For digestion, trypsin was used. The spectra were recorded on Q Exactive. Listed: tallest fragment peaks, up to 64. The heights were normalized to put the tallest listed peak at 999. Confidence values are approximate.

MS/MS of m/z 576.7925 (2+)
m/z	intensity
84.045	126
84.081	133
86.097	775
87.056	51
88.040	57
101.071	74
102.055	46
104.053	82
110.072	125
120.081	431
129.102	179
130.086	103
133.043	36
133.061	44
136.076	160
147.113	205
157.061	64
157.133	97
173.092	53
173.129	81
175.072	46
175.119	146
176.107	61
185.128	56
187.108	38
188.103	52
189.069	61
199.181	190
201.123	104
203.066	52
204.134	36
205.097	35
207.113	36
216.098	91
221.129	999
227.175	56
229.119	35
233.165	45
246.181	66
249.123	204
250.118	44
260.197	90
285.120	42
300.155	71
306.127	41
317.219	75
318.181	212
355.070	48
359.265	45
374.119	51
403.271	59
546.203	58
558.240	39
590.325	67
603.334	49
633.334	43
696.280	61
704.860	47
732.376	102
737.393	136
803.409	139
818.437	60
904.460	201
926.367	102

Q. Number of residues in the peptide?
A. 10 amino acid residues.

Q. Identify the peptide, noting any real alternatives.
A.
#1 TFTAEEDIVK, confident

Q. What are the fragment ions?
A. a(2) (221.129), imm L/I (86.097), imm F (120.081), y(1) (147.113), b(2) (249.123), y(8) (904.460), y(1)-H2O (129.102), y(7) (803.409), imm K-NH3 (84.081), imm E-H2O (84.045), int. DI-CO (201.123), y(1)-NH3 (130.086), y(6) (732.376), y(2) (246.181), imm D (88.040), int. TA (173.092), int. EED (374.119), y(5) (603.334), imm E (102.055), y(3) (359.265), int. DI (229.119)

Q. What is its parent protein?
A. AP-3 complex subunit beta (ap3b1a, A0A8C4IDT9), residues 536 to 545.